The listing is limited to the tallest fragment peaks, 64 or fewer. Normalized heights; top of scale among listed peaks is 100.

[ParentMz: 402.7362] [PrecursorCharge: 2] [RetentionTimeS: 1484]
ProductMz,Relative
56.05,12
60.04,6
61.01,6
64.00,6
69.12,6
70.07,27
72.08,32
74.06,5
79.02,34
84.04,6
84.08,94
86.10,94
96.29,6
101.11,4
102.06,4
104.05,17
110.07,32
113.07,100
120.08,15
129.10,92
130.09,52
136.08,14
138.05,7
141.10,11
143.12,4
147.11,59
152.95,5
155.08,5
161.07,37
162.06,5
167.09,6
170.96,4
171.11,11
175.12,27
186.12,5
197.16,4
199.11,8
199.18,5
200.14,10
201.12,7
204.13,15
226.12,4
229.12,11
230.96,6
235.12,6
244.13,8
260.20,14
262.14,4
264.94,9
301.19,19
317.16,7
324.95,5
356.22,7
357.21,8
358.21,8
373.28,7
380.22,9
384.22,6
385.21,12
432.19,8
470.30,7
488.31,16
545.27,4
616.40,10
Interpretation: GMKDLIK (0.98)
Chemical formula: C35H65N9O10S
Theoretical neutral mass: 803.4575 Da
Error: +0.4 ppm
Matched intensity: 48%
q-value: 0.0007
Measured neutral mass: 803.458 Da
Explained peaks:
147.11 → y1
260.20 → y2
373.28 → y3
488.31 → y4
616.40 → y5
317.16 → b3
432.19 → b4
545.27 → b5
129.10 → y1-H2O
130.09 → y1-NH3
470.30 → y4-H2O
161.07 → a2
357.21 → internal KDL
84.08 → immonium K-NH3
86.10 → immonium L/I
101.11 → immonium K
104.05 → immonium M

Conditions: Species: Escherichia coli. Protease for the digest: trypsin. Data were collected with HCD fragmentation on Q Exactive.